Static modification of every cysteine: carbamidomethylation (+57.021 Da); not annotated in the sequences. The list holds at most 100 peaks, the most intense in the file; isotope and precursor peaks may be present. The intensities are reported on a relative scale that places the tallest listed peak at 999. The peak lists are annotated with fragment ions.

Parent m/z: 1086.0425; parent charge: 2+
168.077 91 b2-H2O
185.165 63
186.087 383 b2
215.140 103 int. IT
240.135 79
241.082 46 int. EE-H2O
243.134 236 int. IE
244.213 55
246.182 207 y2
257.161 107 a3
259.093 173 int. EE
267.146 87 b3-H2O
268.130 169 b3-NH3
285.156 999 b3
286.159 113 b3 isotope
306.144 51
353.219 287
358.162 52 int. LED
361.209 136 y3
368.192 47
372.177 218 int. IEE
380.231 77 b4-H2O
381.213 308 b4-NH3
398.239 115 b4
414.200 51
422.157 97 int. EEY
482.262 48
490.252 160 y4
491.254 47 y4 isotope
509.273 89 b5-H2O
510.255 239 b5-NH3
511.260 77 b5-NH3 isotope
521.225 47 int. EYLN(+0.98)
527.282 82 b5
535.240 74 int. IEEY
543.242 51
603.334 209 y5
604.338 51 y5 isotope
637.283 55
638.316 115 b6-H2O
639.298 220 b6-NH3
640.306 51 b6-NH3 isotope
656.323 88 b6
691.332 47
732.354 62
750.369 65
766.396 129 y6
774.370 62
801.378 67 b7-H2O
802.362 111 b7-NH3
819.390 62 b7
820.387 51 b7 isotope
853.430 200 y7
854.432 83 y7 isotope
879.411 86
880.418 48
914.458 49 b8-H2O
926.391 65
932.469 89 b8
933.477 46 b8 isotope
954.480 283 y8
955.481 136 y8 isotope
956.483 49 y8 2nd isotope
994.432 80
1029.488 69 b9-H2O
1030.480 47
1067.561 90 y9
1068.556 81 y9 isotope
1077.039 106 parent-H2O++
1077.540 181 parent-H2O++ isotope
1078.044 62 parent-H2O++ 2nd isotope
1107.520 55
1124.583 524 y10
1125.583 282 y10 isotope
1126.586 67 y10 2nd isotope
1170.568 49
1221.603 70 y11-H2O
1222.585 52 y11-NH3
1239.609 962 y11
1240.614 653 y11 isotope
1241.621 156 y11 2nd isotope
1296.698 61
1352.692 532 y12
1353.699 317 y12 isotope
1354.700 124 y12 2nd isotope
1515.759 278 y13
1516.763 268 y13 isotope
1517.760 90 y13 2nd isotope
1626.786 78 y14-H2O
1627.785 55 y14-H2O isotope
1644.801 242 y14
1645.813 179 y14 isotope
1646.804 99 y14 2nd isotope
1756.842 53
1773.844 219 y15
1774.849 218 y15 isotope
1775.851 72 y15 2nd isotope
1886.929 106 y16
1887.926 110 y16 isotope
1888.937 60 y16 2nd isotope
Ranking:
  QGVIEEYLN(+0.98)GITSYLEDVK, probability 99%
Chemical formula: C97H151N21O35
Matched intensity: 89%
Bond coverage: 16 of 18
Source protein: Zn-dependent peptidase, putative (EHI_124430, C4LZH9)
Residues: 688-706
Order not shown by the fragments: Q1-G2, V18-K19

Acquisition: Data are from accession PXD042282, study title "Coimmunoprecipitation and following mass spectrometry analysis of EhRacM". The sample analysed here came from Entamoeba histolytica HM-1:IMSS. Digestion of the proteins employed trypsin. Instrument: Orbitrap Fusion Lumos.